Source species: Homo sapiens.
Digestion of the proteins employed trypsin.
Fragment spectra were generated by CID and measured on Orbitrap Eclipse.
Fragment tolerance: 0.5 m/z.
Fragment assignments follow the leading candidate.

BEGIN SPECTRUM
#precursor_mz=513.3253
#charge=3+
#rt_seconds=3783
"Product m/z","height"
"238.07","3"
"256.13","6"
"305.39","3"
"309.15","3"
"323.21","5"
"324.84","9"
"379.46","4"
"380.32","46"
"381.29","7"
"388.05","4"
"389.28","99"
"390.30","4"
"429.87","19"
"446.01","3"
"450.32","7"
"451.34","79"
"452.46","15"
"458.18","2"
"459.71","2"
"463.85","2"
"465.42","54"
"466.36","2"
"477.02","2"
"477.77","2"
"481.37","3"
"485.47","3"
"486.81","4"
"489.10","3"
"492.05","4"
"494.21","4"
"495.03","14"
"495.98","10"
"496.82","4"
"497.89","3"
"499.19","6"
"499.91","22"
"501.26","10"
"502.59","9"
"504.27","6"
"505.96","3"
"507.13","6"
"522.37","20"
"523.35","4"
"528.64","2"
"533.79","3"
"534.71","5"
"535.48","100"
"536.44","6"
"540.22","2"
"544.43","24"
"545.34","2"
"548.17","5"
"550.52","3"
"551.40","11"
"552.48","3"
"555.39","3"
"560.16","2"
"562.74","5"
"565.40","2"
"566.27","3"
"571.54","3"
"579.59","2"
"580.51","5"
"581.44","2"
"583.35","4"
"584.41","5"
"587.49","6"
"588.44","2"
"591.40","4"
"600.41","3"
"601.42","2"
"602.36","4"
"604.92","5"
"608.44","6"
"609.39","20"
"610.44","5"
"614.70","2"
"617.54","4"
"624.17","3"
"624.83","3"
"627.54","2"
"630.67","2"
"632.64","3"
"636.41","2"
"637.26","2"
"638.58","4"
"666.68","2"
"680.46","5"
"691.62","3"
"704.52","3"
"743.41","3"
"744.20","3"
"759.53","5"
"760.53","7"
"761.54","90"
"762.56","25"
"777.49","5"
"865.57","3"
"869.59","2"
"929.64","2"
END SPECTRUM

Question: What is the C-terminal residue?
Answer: That is lysine (K).

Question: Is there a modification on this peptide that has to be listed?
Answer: Yes (a TMTpro tag on the N-terminus and a TMTpro tag on K9).

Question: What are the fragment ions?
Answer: y1 +K[+304.2071] at 451.34; y2 +A at 522.37; y3 +S at 609.39; y4 +A at 680.46; y5 +P at 777.49; y5++ at 389.28; b2 +[+304.2071]-FV at 551.40; b3++ +P at 324.84; b4 +L at 761.54; b5++ +P at 429.87; b6 +A at 929.64; b6++ at 465.42; y5-H2O++ at 380.32; b7-H2O++ at 499.91; b8-H2O++ at 535.48; y1 isotope at 452.46; b2 isotope at 552.48; y3 isotope at 610.44; b4 isotope at 762.56

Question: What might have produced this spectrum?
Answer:
#1 [+304.2071]-FVPLPASAK[+304.2071]: almost certain

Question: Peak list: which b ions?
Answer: b2, b3, b4, b5 and b6.